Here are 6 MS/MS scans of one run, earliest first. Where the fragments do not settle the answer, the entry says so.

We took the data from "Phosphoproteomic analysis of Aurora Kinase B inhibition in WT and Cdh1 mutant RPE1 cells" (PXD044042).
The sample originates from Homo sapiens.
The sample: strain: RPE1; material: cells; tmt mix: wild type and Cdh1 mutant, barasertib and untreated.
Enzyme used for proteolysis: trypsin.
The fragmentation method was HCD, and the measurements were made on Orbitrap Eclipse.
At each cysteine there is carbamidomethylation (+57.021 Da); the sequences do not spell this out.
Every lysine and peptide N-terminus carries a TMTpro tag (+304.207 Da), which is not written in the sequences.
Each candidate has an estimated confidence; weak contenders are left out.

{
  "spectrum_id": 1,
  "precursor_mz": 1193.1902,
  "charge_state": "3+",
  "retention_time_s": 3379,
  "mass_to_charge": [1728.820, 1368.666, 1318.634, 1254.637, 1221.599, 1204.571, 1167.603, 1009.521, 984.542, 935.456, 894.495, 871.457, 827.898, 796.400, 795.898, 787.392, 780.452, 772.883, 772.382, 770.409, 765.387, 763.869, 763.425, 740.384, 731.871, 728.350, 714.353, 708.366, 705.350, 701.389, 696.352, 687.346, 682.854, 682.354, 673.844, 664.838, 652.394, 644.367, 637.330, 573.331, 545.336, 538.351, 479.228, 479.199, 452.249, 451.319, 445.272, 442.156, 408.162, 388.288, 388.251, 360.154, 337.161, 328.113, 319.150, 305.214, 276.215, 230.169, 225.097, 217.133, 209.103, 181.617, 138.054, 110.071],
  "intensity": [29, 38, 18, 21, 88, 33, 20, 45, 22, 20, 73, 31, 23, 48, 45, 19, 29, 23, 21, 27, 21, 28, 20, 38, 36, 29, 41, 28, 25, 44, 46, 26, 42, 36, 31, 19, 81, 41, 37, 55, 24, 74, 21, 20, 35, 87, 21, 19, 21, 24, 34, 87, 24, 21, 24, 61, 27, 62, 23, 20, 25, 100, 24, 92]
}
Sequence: M(ox)GQAGS(ph)TISNS(ph)HAQPFDFPDDNQNSK [doubtful] or M(ox)GQAGS(ph)TIS(ph)NSHAQPFDFPDDNQNSK [doubtful] or M(ox)GQAGST(ph)ISNS(ph)HAQPFDFPDDNQNSK [doubtful] or M(ox)GQAGST(ph)IS(ph)NSHAQPFDFPDDNQNSK [doubtful]
What each peak is under the best match:
ion	m/z
imm H	110.071
cleaved tag	305.214
PDD internal	328.113
HAQ internal	337.161
PFD internal	360.154
PDDN internal	442.156
b2-CH4SO	445.272
y1	451.319
b1	452.249
y2	538.351
b3-CH4SO	573.331
b3	637.330
b4-CH4SO	644.367
y3	652.394
b5-CH4SO	701.389
b4	708.366
y4-NH3	763.425
b5	765.387
y4	780.452
y5	894.495
b7-H3PO4	935.456
y6	1009.521
y8-NH3	1204.571
y8	1221.599
y9	1368.666

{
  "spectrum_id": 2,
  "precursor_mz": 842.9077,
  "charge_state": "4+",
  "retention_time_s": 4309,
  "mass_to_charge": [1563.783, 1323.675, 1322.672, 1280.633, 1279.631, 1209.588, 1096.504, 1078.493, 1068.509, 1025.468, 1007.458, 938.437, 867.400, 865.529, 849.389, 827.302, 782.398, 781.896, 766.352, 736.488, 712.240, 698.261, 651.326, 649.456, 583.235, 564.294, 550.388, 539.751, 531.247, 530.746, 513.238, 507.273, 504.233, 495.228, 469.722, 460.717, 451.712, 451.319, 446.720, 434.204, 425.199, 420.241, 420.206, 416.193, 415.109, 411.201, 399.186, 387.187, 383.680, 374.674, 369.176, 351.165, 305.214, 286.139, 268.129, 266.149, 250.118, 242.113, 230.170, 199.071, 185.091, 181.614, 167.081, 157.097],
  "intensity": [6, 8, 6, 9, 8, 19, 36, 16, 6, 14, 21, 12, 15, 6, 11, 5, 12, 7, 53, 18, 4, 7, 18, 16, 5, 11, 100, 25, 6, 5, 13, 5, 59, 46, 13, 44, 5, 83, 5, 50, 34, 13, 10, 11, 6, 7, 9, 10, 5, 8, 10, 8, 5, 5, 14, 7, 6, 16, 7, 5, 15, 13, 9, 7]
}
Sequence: DSGSDTASAIIPSTTPSVDS(ph)DDESVVK [tentative] or DSGSDTASAIIPSTTPS(ph)VDSDDESVVK [doubtful] or DSGSDTASAIIPSTT(ph)PSVDSDDESVVK [doubtful] or DSGSDTASAIIPS(ph)TTPSVDSDDESVVK [doubtful]
What each peak is under the best match:
ion	m/z
PS-CO internal	157.097
PS-H2O internal	167.081
PS internal	185.091
PST-H2O internal	268.129
PST internal	286.139
cleaved tag	305.214
PSTT internal	387.187
PSVD internal	399.186
b1	420.241
y1	451.319
b2	507.273
y2	550.388
b3	564.294
y3	649.456
b4	651.326
y4	736.488
b5	766.352
y12-H3PO4^2	781.896
y12-H3PO4^2 13C	782.398
b6-H2O	849.389
y5	865.529
b6	867.400
b7	938.437
b8-H2O	1007.458
b8	1025.468
a9	1068.509
b9-H2O	1078.493
b9	1096.504
b10	1209.588
y9-H3PO4	1279.631
y9-H3PO4 13C	1280.633
b11	1322.672
b11 13C	1323.675

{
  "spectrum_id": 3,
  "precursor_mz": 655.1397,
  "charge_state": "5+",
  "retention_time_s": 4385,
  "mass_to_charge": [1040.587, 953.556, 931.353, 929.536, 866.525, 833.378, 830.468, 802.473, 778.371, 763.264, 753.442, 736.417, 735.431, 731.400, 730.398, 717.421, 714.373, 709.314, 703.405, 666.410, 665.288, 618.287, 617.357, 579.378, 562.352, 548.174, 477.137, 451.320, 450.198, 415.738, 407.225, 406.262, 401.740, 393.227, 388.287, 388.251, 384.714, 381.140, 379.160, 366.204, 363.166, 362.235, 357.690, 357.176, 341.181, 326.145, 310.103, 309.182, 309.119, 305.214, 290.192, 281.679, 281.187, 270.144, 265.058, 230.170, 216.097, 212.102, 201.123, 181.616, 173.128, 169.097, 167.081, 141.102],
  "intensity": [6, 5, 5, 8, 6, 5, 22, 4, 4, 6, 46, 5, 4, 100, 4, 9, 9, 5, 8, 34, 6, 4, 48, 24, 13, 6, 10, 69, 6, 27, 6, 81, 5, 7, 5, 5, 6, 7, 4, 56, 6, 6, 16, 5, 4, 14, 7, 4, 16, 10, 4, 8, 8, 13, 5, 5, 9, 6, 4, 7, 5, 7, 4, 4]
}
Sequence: TPNNVVST(ph)PAPSPDASQLASSLSSQK [tentative] or TPNNVVS(ph)TPAPSPDASQLASSLSSQK [doubtful] or TPNNVVSTPAPS(ph)PDASQLASSLSSQK [doubtful]
What each peak is under the best match:
ion	m/z
PA-CO internal	141.102
PA internal	169.097
SL-CO internal	173.128
SL internal	201.123
PN internal	212.102
SQ internal	216.097
y2-NH3^2	281.679
y2^2	290.192
cleaved tag	305.214
PNN internal	326.145
b1	406.262
y1	451.320
y2-NH3	562.352
y2	579.378
b3	617.357
y3	666.410
a4	703.405
b4-NH3	714.373
b4	731.400
y4-H2O	735.431
y4-NH3	736.417
y4	753.442
a5	802.473
b5	830.468
y5	866.525
b6	929.536
y6	953.556
y7	1040.587

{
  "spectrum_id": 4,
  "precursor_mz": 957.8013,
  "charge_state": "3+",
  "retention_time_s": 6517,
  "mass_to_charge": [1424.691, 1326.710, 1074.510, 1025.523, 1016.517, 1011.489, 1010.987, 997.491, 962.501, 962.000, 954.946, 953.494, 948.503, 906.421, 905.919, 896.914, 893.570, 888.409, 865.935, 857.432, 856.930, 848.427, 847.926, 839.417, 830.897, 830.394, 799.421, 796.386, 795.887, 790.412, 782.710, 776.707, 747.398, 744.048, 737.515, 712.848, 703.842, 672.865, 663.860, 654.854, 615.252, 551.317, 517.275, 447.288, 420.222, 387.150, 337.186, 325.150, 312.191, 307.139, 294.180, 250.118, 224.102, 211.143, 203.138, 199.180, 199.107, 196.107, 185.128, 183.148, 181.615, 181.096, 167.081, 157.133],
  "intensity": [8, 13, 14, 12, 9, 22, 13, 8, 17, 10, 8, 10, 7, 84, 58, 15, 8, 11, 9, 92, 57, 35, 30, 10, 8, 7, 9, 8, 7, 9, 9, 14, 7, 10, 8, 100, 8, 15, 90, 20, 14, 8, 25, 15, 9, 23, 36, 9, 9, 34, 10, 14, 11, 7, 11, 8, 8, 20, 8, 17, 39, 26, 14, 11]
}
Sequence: KSS(ph)SSSGDPSSDPLGS(ph)PTLLAL [doubtful] or KS(ph)SSSSGDPSSDPLGS(ph)PTLLAL [doubtful] or KSS(ph)SSSGDPSSDPLGSPT(ph)LLAL [doubtful] or KS(ph)SSSSGDPSSDPLGSPT(ph)LLAL [doubtful]
What each peak is under the best match:
ion	m/z
y2-H2O	185.128
y2	203.138
PTL-H2O internal	294.180
PTL internal	312.191
DPSS internal	387.150
b3-H3PO4^2	447.288
b8-H3PO4^2	663.860
b8-H2O^2	703.842
b8^2	712.848
b1	737.515
b10-H2O^2	795.887
b10-H2O^2 13C	796.386
b11-H3PO4^2	799.421
b12-H3PO4^2	856.930
b12-H3PO4^2 13C	857.432
b3-H3PO4	893.570
b12-H2O^2	896.914
b12^2	905.919
b12^2 13C	906.421
b14-H3PO4^2	962.000
b14-H3PO4^2 13C	962.501
b14^2	1010.987
b14^2 13C	1011.489
b8-H3PO4	1326.710
b8	1424.691

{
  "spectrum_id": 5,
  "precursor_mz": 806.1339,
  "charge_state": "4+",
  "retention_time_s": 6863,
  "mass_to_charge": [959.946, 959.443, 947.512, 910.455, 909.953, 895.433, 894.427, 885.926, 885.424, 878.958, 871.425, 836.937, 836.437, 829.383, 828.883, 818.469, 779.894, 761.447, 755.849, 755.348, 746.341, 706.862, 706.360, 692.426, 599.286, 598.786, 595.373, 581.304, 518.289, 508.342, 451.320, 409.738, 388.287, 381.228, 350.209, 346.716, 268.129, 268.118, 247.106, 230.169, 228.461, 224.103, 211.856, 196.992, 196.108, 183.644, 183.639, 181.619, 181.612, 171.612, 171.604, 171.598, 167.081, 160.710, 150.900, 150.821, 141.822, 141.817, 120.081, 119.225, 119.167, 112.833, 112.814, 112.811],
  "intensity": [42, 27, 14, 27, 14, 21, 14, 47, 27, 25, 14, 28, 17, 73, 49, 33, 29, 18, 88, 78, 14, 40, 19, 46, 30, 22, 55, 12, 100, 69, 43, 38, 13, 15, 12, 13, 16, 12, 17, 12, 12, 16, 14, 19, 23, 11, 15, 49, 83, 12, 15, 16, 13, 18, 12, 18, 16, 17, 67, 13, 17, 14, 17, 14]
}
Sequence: SGS(ph)PRPTEPTDFLM(ox)LFEGS(ph)PSGK [fairly confident] or S(ph)GSPRPTEPTDFLM(ox)LFEGS(ph)PSGK [doubtful]
Explained intensity: 60% | Order taken from the database: S1-E8, P9-D11, M14-S19
What each peak is under the best match:
ion	m/z
imm F	120.081
y4^2	346.716
y5-H3PO4^2	381.228
y6-H3PO4^2	409.738
y1	451.320
y2	508.342
b3-H3PO4	518.289
PRPTE internal	581.304
y3	595.373
b8^2	598.786
b8^2 13C	599.286
y4	692.426
b11-H3PO4^2	706.360
b11-H2O^2	746.341
b11^2	755.348
b11^2 13C	755.849
y5-H3PO4	761.447
b12-H3PO4^2	779.894
y6-H3PO4	818.469
b12^2	828.883
b12^2 13C	829.383
b13-H3PO4^2	836.437
b13-H3PO4^2 13C	836.937
b13^2	885.424
b13^2 13C	885.926
b14-H3PO4^2	909.953
b14-H3PO4^2 13C	910.455
y7-H3PO4	947.512

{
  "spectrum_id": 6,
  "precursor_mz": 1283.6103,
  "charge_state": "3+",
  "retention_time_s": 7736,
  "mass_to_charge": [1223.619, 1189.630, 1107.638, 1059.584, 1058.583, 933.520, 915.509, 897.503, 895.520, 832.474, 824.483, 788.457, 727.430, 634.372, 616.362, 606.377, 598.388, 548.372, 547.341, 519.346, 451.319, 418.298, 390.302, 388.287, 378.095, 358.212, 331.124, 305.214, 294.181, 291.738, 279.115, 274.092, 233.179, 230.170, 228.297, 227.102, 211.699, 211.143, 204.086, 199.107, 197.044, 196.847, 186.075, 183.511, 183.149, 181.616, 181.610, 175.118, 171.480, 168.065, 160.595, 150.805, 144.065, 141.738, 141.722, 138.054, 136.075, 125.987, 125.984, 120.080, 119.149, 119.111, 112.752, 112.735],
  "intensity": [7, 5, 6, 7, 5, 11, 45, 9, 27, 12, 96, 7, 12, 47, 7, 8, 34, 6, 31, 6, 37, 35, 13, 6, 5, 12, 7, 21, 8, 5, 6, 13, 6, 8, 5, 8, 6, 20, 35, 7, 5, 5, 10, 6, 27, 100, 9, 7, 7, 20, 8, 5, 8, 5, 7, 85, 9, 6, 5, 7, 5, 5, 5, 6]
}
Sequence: LESPTT(ph)PLLDDM(ox)DGSQDSPIFMYAPEFK [tentative] or LESPTTPLLDDM(ox)DGSQDS(ph)PIFMYAPEFK [doubtful] or LESPTT(ph)PLLDDMDGSQDSPIFM(ox)YAPEFK [doubtful]
What each peak is under the best match:
ion	m/z
imm F	120.080
imm Y	136.075
PL-CO internal	183.149
PT internal	199.107
PL internal	211.143
PE internal	227.102
FM internal	279.115
cleaved tag	305.214
SQD internal	331.124
PIF internal	358.212
DDM(ox) internal	378.095
a1	390.302
b1	418.298
y1	451.319
a2	519.346
b2	547.341
y2	598.388
a3	606.377
b3-H2O	616.362
b3	634.372
y3	727.430
y4	824.483
b5	832.474
y5	895.520
b6-H3PO4	915.509
y6	1058.583
y6 13C	1059.584
y7	1189.630
b8	1223.619